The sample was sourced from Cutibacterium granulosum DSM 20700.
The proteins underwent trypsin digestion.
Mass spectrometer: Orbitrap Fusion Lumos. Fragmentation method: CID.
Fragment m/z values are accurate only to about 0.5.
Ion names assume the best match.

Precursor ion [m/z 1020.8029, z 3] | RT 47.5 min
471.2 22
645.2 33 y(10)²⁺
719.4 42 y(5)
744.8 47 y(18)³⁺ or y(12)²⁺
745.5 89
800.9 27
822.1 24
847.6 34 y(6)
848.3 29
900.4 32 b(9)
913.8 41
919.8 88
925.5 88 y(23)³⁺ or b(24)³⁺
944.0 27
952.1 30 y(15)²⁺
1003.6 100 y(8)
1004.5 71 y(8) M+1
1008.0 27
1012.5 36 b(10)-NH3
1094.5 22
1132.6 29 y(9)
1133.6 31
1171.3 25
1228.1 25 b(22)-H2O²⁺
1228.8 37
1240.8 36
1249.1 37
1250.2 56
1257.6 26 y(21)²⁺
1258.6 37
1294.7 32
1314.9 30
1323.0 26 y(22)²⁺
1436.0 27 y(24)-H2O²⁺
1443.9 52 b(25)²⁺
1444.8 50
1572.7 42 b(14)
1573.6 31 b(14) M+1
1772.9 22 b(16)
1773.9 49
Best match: TADQMPANAEEREEAEREGVQMNWLR 99%
Mods: none
Precursor error: +1.4 ppm
Explained intensity: 49%
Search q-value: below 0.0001
Observed mass: 3059.387 Da